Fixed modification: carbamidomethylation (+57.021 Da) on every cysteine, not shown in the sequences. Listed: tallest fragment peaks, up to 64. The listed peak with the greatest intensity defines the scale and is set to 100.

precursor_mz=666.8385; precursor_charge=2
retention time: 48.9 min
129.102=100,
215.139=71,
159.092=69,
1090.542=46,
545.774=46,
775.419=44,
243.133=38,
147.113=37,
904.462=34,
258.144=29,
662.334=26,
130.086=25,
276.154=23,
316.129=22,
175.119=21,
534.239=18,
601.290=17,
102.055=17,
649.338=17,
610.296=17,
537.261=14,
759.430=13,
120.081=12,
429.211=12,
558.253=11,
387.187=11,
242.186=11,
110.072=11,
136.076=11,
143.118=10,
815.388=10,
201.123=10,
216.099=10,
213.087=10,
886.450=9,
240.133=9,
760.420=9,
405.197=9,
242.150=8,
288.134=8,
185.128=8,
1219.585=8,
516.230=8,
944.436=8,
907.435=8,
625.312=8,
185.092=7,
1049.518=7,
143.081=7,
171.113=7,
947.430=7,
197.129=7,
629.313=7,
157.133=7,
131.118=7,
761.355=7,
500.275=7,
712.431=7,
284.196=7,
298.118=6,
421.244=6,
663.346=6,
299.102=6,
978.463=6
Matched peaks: 129.102 (y1-H2O) | 215.139 (a2) | 159.092 (imm W) | 1090.542 (y8) | 545.774 (y8²⁺) | 775.419 (y6) | 243.133 (b2) | 147.113 (y1) | 904.462 (y7) | 258.144 (y2-H2O) | 662.334 (y5) | 130.086 (y1-NH3) | 276.154 (y2) | 316.129 (internal EW) | 534.239 (y4) | 601.290 (y9-H2O²⁺) | 102.055 (imm E) | 610.296 (y9²⁺) | 537.261 (y8-NH3²⁺) | 429.211 (b3) | 558.253 (b4) | 387.187 (y3-H2O) | 242.186 (internal LK) | 886.450 (y7-H2O) | 405.197 (y3) | 288.134 (internal EW-CO) | 1219.585 (y9) | 516.230 (y4-H2O) | 298.118 (internal EW-H2O)
Possible sequences: {"LEWELKEEEK": "confident, 99%"}
Modified residues: none | Calculated mass: 1331.6609 Da | Protein: Pre-mRNA-splicing factor SYF2 (SYF2, O95926) | Protein positions: 75-84 | Protein's organism: Homo sapiens

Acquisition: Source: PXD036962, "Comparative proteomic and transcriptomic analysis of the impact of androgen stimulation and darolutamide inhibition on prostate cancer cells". Species: Homo sapiens. Recorded for this sample: strain: VCaP; material: prostate cancer cell line. Digestion was done with trypsin. Fragmentation: HCD; instrument: Q Exactive Plus.